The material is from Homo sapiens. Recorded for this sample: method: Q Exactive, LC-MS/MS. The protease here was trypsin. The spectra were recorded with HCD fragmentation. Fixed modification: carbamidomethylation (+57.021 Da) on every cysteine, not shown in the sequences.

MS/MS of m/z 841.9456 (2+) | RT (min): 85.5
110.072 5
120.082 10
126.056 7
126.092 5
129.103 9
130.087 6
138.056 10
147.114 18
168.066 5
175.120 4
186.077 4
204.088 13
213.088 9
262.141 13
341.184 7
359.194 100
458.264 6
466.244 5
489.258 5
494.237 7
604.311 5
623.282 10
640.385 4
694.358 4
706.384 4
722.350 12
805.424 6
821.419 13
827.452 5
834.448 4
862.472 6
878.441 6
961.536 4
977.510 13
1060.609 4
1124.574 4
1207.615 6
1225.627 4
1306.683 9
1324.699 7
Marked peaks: [(147.114, "y1"), (262.141, "y2"), (359.194, "y3"), (458.264, "y4"), (706.384, "y6"), (862.472, "y8"), (961.536, "y9"), (1060.609, "y10"), (494.237, "b4"), (623.282, "b5"), (722.350, "b6"), (821.419, "b7"), (878.441, "b8"), (977.510, "b9"), (489.258, "b9^2"), (1124.574, "b10"), (1225.627, "b11"), (1324.699, "b12"), (129.103, "y1-18"), (130.087, "y1-17"), (341.184, "y3-18"), (1207.615, "b11-18"), (604.311, "b11-18^2"), (1306.683, "b12-18"), (466.244, "a4"), (694.358, "a6"), (213.088, "internal PD"), (110.072, "imm H"), (120.082, "imm F")]
Proposed sequence: [Acetyl]-KEGHEVVGVFTVPDK
Conf.: 0.99
Calculated monoisotopic mass: 1681.8675 Da
Error: +5.4 ppm
Protein: Cytosolic 10-formyltetrahydrofolate dehydrogenase (ALDH1L1, O75891)
Residues: 21-35
Species: Homo sapiens